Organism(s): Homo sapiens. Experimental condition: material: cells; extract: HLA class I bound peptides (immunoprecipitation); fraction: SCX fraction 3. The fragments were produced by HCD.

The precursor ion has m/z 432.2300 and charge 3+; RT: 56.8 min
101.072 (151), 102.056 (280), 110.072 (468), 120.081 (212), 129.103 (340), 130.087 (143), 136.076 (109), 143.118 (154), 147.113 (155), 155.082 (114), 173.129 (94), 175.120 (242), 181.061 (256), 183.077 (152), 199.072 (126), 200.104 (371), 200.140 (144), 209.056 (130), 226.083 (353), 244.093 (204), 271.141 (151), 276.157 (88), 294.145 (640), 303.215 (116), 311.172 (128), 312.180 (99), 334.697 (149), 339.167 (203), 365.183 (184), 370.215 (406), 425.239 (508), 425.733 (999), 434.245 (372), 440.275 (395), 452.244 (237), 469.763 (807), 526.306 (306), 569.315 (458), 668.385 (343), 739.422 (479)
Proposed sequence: ENLAQAVEHRK
How sure: 0.90
Modified residues: none; Elemental formula: C54H91N19O18; Theoretical neutral mass: 1293.6789 Da; Explained intensity: 73%; Protein match: Golgin subfamily B member 1 (GOLGB1, Q14789); Order taken from the database: E1-N2
Peak assignments: imm Q at 101.072, a1 at 102.056, imm H at 110.072, y1-H2O at 129.103, y1-NH3 at 130.087, y1 at 147.113, internal-AQ at 200.104, b2-H2O at 226.083, b2 at 244.093, internal-AQA at 271.141, y4-H2O^2+ at 276.157, y2 at 303.215, y5^2+ at 334.697, b3-H2O at 339.167, y6^2+ at 370.215, y7-H2O^2+ at 425.239, y7-NH3^2+ at 425.733, y7^2+ at 434.245, y3 at 440.275, y8^2+ at 469.763, y9^2+ at 526.306, y4 at 569.315, y5 at 668.385, y6 at 739.422